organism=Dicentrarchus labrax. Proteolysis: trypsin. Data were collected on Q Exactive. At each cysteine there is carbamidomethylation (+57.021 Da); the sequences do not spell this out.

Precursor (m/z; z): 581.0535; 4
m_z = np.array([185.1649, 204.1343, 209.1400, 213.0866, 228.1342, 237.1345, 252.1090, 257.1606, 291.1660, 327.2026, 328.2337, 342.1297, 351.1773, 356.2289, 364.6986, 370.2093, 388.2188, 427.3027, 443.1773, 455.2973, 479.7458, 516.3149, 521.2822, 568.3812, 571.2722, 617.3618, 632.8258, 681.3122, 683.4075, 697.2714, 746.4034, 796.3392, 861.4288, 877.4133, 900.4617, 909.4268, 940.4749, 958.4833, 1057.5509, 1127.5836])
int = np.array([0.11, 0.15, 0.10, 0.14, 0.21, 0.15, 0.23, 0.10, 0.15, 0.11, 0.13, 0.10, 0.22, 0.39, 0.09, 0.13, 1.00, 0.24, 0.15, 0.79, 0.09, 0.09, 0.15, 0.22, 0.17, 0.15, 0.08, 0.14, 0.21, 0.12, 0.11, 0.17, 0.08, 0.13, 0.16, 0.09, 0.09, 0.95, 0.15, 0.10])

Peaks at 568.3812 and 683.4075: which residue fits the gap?
The observed gap, 115.0263, agrees with the residue mass of aspartate (D), 115.0269.

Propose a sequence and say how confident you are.
KGAVVIDCGINHVPDETKPSGK [99%]

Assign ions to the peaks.
204.1343: y2; 209.1400: int(HV-CO); 213.0866: int(PD); 228.1342: int(IN); 237.1345: int(HV); 252.1090: int(NH); 257.1606: b3; 291.1660: y3; 327.2026: int(TKP); 328.2337: a4; 342.1297: int(PDE); 351.1773: int(NHV); 356.2289: b4; 364.6986: y7-H2O++; 370.2093: y4-H2O; 388.2188: y4; 427.3027: a5; 443.1773: int(PDET); 455.2973: b5; 479.7458: y9++; 516.3149: y5; 568.3812: b6; 571.2722: int(PDETK); 617.3618: y6; 632.8258: b12++; 683.4075: b7; 746.4034: y7; 861.4288: y8; 877.4133: y16++; 900.4617: b9; 940.4749: y9-H2O; 958.4833: y9; 1057.5509: y10; 1127.5836: b11

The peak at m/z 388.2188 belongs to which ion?
m/z 388.2188 is labelled y4, which refers to the last 4 residues (PSGK), charge 1+.

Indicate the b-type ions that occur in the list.
b3, b4, b5, b6, b7, b9, b11 and b12.

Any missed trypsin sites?
Yes, 1: after K1.